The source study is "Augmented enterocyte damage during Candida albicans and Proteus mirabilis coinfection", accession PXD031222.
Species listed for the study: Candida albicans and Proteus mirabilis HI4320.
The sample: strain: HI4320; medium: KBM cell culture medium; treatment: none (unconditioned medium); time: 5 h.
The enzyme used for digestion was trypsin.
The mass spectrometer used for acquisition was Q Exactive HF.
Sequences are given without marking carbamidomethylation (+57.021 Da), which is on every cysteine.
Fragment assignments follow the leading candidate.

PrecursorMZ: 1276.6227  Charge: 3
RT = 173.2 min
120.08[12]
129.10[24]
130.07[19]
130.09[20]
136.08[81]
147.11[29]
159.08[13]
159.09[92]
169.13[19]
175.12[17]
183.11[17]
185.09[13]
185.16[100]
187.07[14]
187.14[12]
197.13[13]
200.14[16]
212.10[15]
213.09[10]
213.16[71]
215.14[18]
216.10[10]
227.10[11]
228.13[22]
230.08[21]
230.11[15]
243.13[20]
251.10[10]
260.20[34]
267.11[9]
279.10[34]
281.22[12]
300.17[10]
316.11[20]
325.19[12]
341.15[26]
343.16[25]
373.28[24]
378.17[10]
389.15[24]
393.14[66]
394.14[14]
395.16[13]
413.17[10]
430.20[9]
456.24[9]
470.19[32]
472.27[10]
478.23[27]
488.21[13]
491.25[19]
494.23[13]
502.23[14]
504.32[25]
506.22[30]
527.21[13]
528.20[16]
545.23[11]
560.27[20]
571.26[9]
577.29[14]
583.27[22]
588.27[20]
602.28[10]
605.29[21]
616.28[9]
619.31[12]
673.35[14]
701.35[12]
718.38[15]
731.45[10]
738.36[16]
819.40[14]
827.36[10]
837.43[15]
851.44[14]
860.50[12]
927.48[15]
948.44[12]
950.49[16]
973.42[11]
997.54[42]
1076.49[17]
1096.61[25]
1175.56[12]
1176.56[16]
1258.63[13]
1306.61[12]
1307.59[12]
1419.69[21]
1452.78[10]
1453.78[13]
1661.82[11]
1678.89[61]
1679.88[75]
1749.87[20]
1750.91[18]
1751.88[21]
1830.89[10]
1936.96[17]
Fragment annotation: 147.11 y1, 260.20 y2, 373.28 y3, 187.14 y3++, 504.32 y4, 731.45 y6, 860.50 y7, 997.54 y8, 1096.61 y9, 1452.78 y12, 1678.89 y14, 213.16 b2, 491.25 b4, 605.29 b5, 718.38 b6, 129.10 y1-H2O, 130.09 y1-NH3, 588.27 b5-NH3, 701.35 b6-NH3, 185.16 a2, 316.11 internal EGE, 341.15 internal PEN, 343.16 internal DNI, 389.15 internal SDW, 393.14 internal YDN, 456.24 internal NEIV, 470.19 internal PENE, 494.23 internal VHEQ, 502.23 internal ISDW, 506.22 internal YDNI, 583.27 internal PENEI, 136.08 imm(Y), 159.09 imm(W), 1453.78 y12 13C, 1679.88 y14 13C
Best hit: LVYDNISDWLEGEETQWAPENEIVHEQVMLLK, probability 90%
Modified residues: none | Chemical formula: C172H259N41O56S | Theoretical neutral mass: 3826.8400 Da | Mass error: +1.6 ppm | Protein: Exoribonuclease 2 (rnb, B4EW02) | Residues: 314-345 | Organism: Proteus mirabilis | Precursor neutral mass: 3826.846 Da | Order not shown by the fragments: L1-V2, Y3-D4, S7-A18, P19-E20, N21-I23, Q27-V28